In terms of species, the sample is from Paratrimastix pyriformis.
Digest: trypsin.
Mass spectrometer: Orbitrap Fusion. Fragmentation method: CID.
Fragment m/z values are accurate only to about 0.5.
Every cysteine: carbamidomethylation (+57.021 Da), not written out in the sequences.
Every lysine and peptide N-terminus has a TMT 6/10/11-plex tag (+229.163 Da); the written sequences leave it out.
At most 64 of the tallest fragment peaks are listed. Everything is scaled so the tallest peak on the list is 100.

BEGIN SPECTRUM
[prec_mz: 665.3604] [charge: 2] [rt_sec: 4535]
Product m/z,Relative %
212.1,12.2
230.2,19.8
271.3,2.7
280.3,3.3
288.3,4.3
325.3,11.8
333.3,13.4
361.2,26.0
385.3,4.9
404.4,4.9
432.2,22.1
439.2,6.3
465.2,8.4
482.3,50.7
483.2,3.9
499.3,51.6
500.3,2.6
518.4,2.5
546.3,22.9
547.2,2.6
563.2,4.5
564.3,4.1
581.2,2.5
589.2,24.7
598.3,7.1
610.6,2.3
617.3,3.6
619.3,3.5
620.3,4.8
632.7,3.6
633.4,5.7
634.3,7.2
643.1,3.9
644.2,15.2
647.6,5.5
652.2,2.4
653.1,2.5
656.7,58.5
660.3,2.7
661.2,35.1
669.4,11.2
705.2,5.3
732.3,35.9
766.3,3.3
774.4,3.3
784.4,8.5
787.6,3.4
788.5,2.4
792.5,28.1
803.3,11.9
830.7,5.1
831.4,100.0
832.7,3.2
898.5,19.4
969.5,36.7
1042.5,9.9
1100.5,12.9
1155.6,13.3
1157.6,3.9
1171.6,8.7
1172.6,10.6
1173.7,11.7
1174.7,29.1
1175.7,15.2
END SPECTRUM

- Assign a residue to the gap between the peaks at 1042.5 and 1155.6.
  Delta = 113.1; match: leucine or isoleucine (L/I) (residue mass 113.1).

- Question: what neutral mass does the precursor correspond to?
  Neutral mass = 2 × (m/z − 1.00728) = 1328.706 Da.

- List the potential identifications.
  MANDAVPNIR
Confidence: 0.99

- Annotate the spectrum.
  288.3 -> y2 +IR, 499.3 -> y4 +PN, 598.3 -> y5 +V, 669.4 -> y6 +A, 784.4 -> y7 +D, 898.5 -> y8 +N, 969.5 -> y9 +A, 361.2 -> b1 +M, 432.2 -> b2 +A, 546.3 -> b3 +N, 661.2 -> b4 +D, 732.3 -> b5 +A, 831.4 -> b6 +V, 1042.5 -> b8 +PN, 1155.6 -> b9 +I, 482.3 -> y4-NH3, 581.2 -> y5-NH3, 766.3 -> y7-H2O, 644.2 -> b4-NH3, 333.3 -> a1, 404.4 -> a2, 633.4 -> a4, 656.7 -> precursor-H2O^2+, 483.2 -> y4-NH3 isotope, 500.3 -> y4 isotope, 547.2 -> b3 isotope

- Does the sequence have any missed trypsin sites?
  No.

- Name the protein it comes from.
  Serine/threonine-protein phosphatase 2A 65 kDa regulatory subunit A beta (PAPYR_3835, A0ABQ8ULQ0), residues 534 to 543.

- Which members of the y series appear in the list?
  y2, y4, y5, y6, y7, y8 and y9.

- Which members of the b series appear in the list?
  b1, b2, b3, b4, b5, b6, b8 and b9.